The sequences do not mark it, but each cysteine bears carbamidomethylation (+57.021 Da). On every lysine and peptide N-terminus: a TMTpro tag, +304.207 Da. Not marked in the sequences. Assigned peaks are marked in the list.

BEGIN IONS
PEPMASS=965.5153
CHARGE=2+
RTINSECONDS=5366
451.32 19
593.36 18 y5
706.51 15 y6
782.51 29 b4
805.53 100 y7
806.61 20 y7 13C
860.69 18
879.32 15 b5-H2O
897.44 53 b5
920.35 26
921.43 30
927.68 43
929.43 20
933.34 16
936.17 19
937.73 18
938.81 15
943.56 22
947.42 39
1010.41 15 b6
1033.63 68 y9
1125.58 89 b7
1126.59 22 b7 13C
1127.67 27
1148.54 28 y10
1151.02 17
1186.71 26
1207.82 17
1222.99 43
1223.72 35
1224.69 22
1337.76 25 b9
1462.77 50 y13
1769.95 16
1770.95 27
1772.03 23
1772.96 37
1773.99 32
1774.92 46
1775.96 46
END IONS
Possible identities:
- YGQEDIDVIGLTFR [very strong, 99%]
Mods: only the fixed ones | Intensity explained: 44% | Backbone bonds with an ion: 7 of 13 | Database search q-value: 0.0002 | Source protein: S-arrestin (SAG, P10523) | Species: Homo sapiens | Order not shown by the fragments: G2-E4, G10-R14

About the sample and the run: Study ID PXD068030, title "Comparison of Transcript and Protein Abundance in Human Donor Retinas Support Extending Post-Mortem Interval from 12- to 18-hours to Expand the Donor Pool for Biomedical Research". The sample comes from Homo sapiens. Sample details: material: retina (macular punch inferior to fovea); mixed in multiplex: post-mortem interval 12 h and 18 h, 7 donors; fraction: high pH fraction 24% acetonitrile. Protease: trypsin. Acquisition details: instrument Orbitrap Eclipse, fragmentation CID. The fragment scans are low resolution (about ±0.5 m/z).